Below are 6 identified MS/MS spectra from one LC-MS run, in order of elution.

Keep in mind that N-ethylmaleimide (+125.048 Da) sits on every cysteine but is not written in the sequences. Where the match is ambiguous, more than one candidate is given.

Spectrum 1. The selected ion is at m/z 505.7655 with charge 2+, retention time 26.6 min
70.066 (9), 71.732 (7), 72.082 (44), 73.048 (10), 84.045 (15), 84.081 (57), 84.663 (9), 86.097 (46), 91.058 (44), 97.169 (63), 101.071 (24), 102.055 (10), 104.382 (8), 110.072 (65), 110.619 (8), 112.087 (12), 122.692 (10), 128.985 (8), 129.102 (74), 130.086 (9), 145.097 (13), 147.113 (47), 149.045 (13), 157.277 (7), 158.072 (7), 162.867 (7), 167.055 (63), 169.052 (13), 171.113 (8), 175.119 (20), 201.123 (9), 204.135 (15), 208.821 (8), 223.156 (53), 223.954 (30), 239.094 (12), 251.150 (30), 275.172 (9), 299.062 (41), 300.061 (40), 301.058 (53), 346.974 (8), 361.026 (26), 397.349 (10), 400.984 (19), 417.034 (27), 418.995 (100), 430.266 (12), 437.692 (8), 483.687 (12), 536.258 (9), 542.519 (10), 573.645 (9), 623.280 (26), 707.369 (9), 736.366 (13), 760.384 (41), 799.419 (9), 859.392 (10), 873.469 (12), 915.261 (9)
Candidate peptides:
  HIEQDLQK: near certain
PTMs: none
Calculated mass: 1009.5193 Da
Share of listed intensity explained: 38%
Source protein: Short stop, isoform H (shot, A1Z9J3)
Ions assigned: 84.045 imm E-H2O, 84.081 imm K-NH3, 86.097 imm L/I, 101.071 imm Q, 102.055 imm E, 110.072 imm H, 129.102 y1-H2O, 130.086 y1-NH3, 147.113 y1, 223.156 a2, 251.150 b2, 275.172 y2, 623.280 b5, 736.366 b6, 760.384 y6, 873.469 y7

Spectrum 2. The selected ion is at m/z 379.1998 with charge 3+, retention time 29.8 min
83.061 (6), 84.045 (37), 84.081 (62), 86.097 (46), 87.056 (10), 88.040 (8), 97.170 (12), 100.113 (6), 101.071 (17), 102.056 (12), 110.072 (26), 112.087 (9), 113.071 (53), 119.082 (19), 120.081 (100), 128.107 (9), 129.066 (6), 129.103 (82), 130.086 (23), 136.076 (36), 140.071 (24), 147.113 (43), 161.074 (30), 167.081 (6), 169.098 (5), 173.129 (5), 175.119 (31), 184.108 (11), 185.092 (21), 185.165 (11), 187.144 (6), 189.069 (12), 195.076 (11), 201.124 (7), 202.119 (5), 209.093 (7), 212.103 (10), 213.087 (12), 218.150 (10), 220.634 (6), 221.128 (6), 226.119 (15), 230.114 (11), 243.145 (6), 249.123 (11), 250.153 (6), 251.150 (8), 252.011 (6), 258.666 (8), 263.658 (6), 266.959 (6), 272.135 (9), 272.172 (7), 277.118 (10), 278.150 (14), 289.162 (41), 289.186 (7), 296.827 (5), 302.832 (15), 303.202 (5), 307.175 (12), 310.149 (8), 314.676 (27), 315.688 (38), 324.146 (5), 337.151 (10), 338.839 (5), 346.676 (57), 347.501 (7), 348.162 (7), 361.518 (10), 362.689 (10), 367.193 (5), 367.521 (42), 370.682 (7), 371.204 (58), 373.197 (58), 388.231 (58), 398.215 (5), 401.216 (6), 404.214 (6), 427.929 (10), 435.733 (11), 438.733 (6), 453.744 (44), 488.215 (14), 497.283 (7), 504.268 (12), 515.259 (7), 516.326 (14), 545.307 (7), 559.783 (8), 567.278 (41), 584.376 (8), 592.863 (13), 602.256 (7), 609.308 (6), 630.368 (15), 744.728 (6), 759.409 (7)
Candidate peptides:
  QTFENKVNR: near certain
PTMs: none
Calculated mass: 1134.5782 Da
Share of listed intensity explained: 42%
Ions assigned: 84.045 imm E-H2O, 84.081 imm K-NH3, 87.056 imm N, 101.071 a1, 102.056 imm E, 112.087 imm R-NH3, 120.081 imm F, 175.119 y1, 202.119 a2, 212.103 b2-H2O, 213.087 b2-NH3, 230.114 b2, 250.153 y4-NH3 2+, 258.666 y4 2+, 272.135 y2-NH3, 289.162 y2, 302.832 y7 3+, 307.175 y5-NH3 2+, 315.688 y5 2+, 371.204 y3-NH3, 373.197 precursor-H2O 3+, 388.231 y3, 453.744 y7 2+, 488.215 b4-H2O, 504.268 y8 2+, 516.326 y4, 602.256 b5-H2O, 630.368 y5, 759.409 y6

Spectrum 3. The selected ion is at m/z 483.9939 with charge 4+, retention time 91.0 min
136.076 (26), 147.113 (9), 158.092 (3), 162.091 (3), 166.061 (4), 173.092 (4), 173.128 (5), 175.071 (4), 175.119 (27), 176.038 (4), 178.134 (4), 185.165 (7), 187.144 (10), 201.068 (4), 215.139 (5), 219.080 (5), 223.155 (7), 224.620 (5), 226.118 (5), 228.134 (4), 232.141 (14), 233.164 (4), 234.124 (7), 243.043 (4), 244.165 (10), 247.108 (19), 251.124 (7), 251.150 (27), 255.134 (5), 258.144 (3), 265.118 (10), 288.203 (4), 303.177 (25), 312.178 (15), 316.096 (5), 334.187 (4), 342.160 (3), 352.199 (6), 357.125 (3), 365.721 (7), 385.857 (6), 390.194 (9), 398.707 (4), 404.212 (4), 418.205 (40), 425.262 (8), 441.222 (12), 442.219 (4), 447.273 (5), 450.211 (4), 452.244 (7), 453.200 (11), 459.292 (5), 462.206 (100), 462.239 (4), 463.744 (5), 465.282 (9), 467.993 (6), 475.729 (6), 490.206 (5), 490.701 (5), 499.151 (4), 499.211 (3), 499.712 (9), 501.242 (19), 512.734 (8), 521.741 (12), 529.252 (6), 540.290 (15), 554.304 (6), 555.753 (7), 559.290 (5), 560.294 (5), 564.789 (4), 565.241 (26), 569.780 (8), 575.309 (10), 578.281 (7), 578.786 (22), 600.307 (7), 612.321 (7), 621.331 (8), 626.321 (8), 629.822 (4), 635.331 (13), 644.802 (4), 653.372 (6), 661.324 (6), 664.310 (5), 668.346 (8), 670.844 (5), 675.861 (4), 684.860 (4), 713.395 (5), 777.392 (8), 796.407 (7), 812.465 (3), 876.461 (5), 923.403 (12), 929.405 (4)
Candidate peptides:
  LHTIM[Oxidation]DSDKVLVM[Oxidation]DAGR: near certain
PTMs: oxidation on M5 and oxidation on M13
Calculated mass: 1931.9445 Da
Share of listed intensity explained: 39%
Ions assigned: 158.092 y1-NH3, 175.119 y1, 223.155 a2, 232.141 y2, 251.150 b2, 303.177 y3, 334.187 b3-H2O, 352.199 b3, 418.205 y4, 441.222 y12 3+, 447.273 b4-H2O, 465.282 b4, 467.993 precursor-CH4SO 4+, 501.242 y5-CH4SO, 529.252 b9 2+, 560.294 y10 2+, 565.241 y5, 569.780 b10-H2O 2+, 578.786 b10 2+, 600.307 y6-CH4SO, 612.321 b5, 626.321 b11-H2O 2+, 635.331 b11 2+, 661.324 y12 2+, 664.310 y6, 675.861 b12-H2O 2+, 684.860 b12 2+, 713.395 y7-CH4SO, 777.392 y7, 812.465 y8-CH4SO, 876.461 y8, 929.405 b8

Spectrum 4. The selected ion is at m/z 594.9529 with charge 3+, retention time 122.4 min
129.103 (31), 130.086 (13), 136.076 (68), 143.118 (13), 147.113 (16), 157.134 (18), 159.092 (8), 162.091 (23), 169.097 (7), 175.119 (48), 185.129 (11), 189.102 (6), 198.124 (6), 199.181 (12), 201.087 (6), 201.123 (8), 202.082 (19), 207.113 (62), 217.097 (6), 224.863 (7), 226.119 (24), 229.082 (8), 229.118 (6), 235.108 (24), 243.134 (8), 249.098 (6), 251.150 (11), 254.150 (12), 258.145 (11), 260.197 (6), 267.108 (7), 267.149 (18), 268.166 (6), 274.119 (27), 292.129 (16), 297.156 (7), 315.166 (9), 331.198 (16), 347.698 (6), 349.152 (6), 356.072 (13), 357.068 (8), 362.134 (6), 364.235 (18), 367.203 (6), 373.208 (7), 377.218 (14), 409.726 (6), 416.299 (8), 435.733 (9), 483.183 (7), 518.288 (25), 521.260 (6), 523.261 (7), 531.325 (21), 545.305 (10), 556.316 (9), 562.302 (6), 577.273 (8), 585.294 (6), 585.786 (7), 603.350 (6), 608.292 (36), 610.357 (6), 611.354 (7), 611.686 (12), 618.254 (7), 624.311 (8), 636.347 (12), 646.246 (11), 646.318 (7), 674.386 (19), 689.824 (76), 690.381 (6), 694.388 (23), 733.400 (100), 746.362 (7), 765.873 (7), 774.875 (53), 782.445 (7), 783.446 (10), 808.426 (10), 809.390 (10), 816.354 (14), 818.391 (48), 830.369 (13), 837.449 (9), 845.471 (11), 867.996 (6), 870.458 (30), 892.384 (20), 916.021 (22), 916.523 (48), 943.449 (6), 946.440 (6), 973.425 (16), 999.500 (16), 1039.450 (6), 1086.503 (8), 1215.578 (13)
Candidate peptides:
  FSGLYSEEHPSFQVR: near certain
PTMs: none
Calculated mass: 1781.8373 Da
Share of listed intensity explained: 45%
Source protein: Phosphatidylinositol 3-kinase catalytic subunit type 3 (Pi3K59F, P91635)
Ions assigned: 136.076 imm Y, 175.119 y1, 207.113 a2, 217.097 b2-H2O, 235.108 b2, 249.098 int EH-H2O, 258.145 int SGL, 267.108 int EH, 274.119 b3-H2O, 292.129 b3, 367.203 y6 2+, 435.733 y7 2+, 483.183 int SEEH, 608.292 y10 2+, 636.347 y5, 689.824 y11 2+, 733.400 y6, 746.362 y12 2+, 765.873 y13-H2O 2+, 774.875 y13 2+, 809.390 y14-H2O 2+, 818.391 y14 2+, 870.458 y7, 999.500 y8, 1215.578 y10

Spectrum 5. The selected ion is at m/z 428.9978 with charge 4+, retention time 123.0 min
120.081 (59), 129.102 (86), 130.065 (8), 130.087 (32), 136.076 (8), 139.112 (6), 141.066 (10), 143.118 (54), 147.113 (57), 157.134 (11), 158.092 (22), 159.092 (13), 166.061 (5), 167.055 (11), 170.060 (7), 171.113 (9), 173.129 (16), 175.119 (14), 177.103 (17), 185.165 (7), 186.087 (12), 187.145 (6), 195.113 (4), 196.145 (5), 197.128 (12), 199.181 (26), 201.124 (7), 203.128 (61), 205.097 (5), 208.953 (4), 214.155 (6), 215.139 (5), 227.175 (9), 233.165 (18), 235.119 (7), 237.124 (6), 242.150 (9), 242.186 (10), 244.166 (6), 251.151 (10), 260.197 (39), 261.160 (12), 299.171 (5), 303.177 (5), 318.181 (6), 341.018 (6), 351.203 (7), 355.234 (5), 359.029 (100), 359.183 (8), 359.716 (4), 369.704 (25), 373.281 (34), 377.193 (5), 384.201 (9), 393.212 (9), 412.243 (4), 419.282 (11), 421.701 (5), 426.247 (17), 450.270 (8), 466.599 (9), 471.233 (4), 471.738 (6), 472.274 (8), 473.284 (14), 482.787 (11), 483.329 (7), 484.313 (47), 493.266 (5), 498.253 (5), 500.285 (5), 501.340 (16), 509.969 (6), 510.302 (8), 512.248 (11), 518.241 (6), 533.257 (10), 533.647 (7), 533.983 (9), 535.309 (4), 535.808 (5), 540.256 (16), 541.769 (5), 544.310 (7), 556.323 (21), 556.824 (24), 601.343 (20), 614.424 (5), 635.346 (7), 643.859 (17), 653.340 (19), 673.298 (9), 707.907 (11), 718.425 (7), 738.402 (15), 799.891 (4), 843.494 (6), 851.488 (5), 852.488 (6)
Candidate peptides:
  NALKWEKDNLQILK: near certain
PTMs: none
Calculated mass: 1711.9621 Da
Share of listed intensity explained: 34%
Source protein: N(Alpha)-acetyltransferase 15/16, isoform A (Naa15-16, Q9VWI2)
Ions assigned: 129.102 y1-H2O, 130.087 y1-NH3, 147.113 y1, 158.092 a2, 159.092 imm W, 186.087 b2, 187.145 y3 2+, 242.186 y2-H2O, 260.197 y2, 299.171 b3, 355.234 int LQI, 373.281 y3, 472.274 y11 3+, 483.329 y4-H2O, 484.313 y4-NH3, 501.340 y4, 509.969 y12 3+, 510.302 y12 3+ 13C, 533.647 y13 3+, 533.983 y13 3+ 13C, 541.769 b9-NH3 2+, 614.424 y5, 635.346 y10-NH3 2+, 643.859 y10 2+, 707.907 y11 2+, 843.494 y7

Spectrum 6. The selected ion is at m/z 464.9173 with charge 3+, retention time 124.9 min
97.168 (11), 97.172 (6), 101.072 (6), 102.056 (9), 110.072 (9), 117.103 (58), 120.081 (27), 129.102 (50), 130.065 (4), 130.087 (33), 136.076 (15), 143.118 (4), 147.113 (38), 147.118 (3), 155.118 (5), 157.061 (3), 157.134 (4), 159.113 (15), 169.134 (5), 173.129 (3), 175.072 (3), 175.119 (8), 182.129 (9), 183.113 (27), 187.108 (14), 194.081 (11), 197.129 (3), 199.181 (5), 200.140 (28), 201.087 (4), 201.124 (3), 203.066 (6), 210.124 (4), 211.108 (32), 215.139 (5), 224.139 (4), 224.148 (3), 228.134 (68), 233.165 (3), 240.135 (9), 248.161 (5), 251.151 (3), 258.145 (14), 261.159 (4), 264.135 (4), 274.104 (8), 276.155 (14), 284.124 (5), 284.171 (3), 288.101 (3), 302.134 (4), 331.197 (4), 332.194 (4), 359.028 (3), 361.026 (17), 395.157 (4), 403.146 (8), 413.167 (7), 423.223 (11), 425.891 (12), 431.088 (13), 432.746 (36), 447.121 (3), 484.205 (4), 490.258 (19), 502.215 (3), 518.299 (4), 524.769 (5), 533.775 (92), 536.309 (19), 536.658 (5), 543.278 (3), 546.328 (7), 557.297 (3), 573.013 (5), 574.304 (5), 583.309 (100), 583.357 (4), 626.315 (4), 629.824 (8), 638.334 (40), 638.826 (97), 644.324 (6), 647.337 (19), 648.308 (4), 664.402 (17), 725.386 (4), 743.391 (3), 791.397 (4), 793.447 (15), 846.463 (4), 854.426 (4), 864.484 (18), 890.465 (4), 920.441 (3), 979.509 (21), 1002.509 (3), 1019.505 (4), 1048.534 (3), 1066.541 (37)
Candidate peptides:
  VQVSDAEKLFEK: near certain
PTMs: none
Calculated mass: 1391.7296 Da
Share of listed intensity explained: 71%
Ions assigned: 101.072 imm Q, 102.056 imm E, 120.081 imm F, 129.102 y1-H2O, 130.087 y1-NH3, 147.113 y1, 159.113 int VS-CO, 175.072 int SD-CO, 187.108 int VS, 200.140 a2, 201.087 int AE, 203.066 int SD, 210.124 b2-H2O, 211.108 b2-NH3, 228.134 b2, 233.165 int LF-CO, 258.145 y2-H2O, 261.159 int LF, 274.104 int SDA, 276.155 y2, 284.124 int VSD-H2O, 302.134 int VSD, 403.146 int SDAE, 423.223 y3, 432.746 y7 2+, 490.258 y8 2+, 518.299 y4-H2O, 524.769 y9-H2O 2+, 533.775 y9 2+, 536.309 y4, 574.304 y10-H2O 2+, 583.309 y10 2+, 638.334 y11-H2O 2+, 638.826 y11-NH3 2+, 647.337 y11 2+, 664.402 y5, 793.447 y6, 864.484 y7, 979.509 y8, 1048.534 y9-H2O, 1066.541 y9

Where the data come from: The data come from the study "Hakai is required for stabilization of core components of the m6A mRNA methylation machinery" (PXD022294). This one is from Drosophila melanogaster. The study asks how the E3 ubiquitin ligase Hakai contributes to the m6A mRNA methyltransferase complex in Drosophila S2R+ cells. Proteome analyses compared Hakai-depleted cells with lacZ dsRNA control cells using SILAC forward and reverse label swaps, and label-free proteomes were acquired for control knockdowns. Sample conditions: strain: S2R+; material: cells; genotype: control knockdown (lacZ dsRNA). Protein digestion was performed with trypsin. Precursors were fragmented using HCD; instrument: Q Exactive Plus.